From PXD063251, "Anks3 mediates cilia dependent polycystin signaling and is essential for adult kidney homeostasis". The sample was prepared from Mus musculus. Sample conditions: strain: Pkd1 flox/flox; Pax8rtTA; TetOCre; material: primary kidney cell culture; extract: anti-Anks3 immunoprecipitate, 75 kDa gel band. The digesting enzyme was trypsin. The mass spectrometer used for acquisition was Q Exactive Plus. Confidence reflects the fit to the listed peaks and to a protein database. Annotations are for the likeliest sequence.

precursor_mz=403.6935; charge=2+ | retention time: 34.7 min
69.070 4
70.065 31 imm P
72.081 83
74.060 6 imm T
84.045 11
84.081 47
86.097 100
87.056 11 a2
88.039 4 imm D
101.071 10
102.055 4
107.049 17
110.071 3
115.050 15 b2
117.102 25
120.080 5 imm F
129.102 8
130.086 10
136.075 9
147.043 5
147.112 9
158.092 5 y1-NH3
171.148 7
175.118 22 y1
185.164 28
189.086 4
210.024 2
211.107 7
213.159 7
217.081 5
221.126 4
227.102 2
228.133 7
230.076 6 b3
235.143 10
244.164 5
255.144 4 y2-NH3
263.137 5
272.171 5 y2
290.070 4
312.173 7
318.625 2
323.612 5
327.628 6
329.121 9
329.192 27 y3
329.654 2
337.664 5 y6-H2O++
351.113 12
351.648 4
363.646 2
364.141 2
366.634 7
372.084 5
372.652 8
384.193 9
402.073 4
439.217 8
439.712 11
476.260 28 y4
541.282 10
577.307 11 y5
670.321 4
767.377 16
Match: GGDTFGPR (99%)
PTMs: none; Monoisotopic mass: 805.3719 Da; Matched intensity: 24%; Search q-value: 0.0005; From protein: A-kinase anchor protein 8-like (Akap8l, Q9R0L7); Location: 173-180; Species: Mus musculus; Observed mass: 805.372 Da; Order not fixed by the main ion series: none